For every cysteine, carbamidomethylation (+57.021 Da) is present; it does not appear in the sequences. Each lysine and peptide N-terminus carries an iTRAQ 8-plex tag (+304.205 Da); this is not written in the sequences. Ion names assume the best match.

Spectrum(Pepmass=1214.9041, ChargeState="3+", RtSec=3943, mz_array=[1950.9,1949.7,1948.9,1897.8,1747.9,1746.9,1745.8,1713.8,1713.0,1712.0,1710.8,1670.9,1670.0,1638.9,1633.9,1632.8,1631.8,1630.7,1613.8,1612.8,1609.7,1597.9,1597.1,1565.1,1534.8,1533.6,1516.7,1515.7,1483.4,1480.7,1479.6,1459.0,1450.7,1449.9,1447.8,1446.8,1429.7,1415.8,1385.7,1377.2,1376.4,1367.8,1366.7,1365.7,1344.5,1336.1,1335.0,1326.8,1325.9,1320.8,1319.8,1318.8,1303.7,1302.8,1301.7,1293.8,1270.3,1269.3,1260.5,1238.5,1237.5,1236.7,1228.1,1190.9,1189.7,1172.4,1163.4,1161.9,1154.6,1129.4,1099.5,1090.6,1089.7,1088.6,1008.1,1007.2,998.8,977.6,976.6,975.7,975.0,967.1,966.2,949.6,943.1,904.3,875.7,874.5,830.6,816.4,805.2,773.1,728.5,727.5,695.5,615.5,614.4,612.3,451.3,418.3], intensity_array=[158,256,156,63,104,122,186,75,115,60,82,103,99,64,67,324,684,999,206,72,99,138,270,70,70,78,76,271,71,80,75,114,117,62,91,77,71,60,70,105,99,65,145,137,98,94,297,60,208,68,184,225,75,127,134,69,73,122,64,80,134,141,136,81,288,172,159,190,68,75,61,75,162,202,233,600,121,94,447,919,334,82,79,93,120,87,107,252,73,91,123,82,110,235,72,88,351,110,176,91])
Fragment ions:
- y11, 1630.7
- y5, 975.7
- y11 M+1, 1631.8
- b14(2+), 1007.2
- y5 M+1, 976.6
- y2, 614.4
- b20(2+), 1335.0
- y7, 1189.7
- b24(2+), 1597.1
- y4, 874.5
- y3, 727.5
- y8, 1318.8
- y6, 1088.6
- y8 M+1, 1319.8
- y1, 451.3
- y6 M+1, 1089.7
- b17(2+), 1163.4
- b9 M+1, 1366.7
- b8, 1236.7
- b9, 1365.7
- b8 M+1, 1237.5
- b22(2+), 1459.0
- y3 M+1, 728.5
- b3, 612.3
- y4 M+1, 875.7
- b13(2+), 949.6
- b1, 418.3
- y2 M+1, 615.5
- y7 M+1, 1190.9
- b10 M+1, 1480.7
- y9, 1446.8
- b10, 1479.6
- b5, 830.6
- y11-H2O, 1612.8
- y9-NH3, 1429.7
- b13, 1897.8
Peptide call: LGHM(+15.99)ACM(+15.99)VENECEDPSQETITFLYK, probability 0.99
Elemental formula: C141[13C]14H244N38[15N]2O52S4 | Calculated mass: 3641.6972 Da | Explained intensity: 53% | Backbone bonds with an ion: 17 of 24 | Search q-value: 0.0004 | Protein match: DNA mismatch repair protein (Msh6, D4A0U9) | Measured neutral mass: 3641.690 Da | Order not shown by the fragments: G2-H3, M4-A5, C6-V8, E11-E13, P15-S16

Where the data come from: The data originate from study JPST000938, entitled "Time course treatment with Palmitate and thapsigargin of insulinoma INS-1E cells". Organism(s): Rattus rattus. The sample was digested using trypsin. Acquired on LTQ Orbitrap Velos with CID. MS2 resolution: low (0.5 m/z tolerance).